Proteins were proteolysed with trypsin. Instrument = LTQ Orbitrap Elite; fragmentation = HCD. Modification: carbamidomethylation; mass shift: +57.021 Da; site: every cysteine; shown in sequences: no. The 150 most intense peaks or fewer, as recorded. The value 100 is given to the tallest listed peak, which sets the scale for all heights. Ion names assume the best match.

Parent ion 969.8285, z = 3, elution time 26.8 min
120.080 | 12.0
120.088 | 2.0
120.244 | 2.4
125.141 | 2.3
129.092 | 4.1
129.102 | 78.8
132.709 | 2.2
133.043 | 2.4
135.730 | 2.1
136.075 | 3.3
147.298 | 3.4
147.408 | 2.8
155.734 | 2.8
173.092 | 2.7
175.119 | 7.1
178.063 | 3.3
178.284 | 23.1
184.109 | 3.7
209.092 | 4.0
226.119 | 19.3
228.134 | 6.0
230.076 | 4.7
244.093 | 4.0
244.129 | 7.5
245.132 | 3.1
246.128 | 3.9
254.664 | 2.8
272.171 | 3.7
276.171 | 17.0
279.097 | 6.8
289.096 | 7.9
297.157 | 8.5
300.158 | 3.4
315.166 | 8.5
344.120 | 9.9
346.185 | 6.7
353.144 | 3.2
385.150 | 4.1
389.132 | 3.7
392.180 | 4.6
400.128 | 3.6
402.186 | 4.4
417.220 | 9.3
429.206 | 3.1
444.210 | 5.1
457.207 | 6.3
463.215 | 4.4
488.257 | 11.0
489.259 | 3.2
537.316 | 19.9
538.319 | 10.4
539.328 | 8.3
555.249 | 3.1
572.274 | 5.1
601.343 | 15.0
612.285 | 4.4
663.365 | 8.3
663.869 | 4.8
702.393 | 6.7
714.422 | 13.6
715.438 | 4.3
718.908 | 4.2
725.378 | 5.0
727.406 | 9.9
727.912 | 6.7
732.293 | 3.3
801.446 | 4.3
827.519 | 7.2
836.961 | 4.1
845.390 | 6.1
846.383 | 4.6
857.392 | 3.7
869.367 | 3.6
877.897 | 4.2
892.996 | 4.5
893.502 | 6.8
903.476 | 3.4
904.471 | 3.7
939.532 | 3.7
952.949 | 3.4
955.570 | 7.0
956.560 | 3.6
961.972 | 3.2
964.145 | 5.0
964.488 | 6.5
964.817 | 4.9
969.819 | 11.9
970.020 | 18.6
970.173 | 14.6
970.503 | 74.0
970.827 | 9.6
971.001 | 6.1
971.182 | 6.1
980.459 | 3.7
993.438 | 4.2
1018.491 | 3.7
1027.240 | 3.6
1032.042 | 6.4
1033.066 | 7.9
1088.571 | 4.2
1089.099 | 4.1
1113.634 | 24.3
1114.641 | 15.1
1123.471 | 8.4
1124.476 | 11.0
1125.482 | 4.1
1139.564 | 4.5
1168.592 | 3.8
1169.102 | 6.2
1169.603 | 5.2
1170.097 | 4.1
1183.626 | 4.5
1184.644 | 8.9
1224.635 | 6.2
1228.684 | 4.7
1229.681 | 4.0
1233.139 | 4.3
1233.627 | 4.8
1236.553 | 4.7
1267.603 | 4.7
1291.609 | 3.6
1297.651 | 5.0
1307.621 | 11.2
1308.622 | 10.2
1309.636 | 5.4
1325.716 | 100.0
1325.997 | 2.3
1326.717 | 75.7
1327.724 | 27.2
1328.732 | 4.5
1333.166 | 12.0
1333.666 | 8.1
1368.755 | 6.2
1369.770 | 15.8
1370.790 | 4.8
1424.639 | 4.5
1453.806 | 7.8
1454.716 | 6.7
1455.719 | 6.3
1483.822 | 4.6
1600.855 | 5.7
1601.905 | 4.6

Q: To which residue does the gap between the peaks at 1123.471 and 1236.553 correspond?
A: That is a gap of 113.082, so it matches leucine or isoleucine (L/I) (residue mass 113.084).

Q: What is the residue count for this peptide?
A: Its length is 26 residues.

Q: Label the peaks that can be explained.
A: 1325.716 [y13] | 1326.717 [y13+i] | 1327.724 [y13+2i] | 1113.634 [y11] | 226.119 [b2-H2O] | 276.171 [int(FK)] | 1114.641 [y11+i] | 601.343 [y6] | 714.422 [y7] | 120.080 [immonium F] | 969.819 [prec^3] | 1124.476 [b9+i] | 488.257 [y5] | 727.406 [y14^2] | 417.220 [y4] | 297.157 [b3-H2O] | 315.166 [b3] | 1123.471 [b9] | 663.365 [y13^2] | 289.096 [int(QC)] | 1453.806 [y14] | 244.129 [b2] | 827.519 [y8] | 175.119 [y1] | 955.570 [y9] | 279.097 [int(YD)] | 893.502 [y17^2+i] | 727.912 [y14^2+i] | 346.185 [y3] | 1032.042 [y19^2] | 1169.102 [y21^2+i] | 845.390 [b7] | 1600.855 [y15] | 1169.603 [y21^2+2i] | 572.274 [b5] | 444.210 [b4] | 964.145 [prec-NH3^3] | 663.869 [y13^2+i] | 1228.684 [y12] | 1236.553 [b10] | 392.180 [int(IYD)] | 892.996 [y17^2] | 1328.732 [y13+3i] | 463.215 [int(YDLA)] | 1088.571 [y20^2] | 718.908 [y14-NH3^2] | 1125.482 [b9+2i] | 1170.097 [y21^2+3i] | 1229.681 [y12+i] | 1168.592 [y21^2] | 732.293 [b6] | 136.075 [immonium Y] | 489.259 [y5+i] | 555.249 [b5-NH3] | 245.132 [b2+i] | 133.043 [immonium C(cam)]

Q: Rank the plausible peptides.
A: DKAEQCIYDLAFKPDGTQLILAAGNR (99%)
Another precursor seems to contribute: DNNLLGKFDLTGIPPAPR/2 at m/z 969.53, with 230.076 [b2] | 272.171 [y2] | 344.120 [b3] | 457.207 [b4] | 537.316 [y5] | 1368.755 [y13]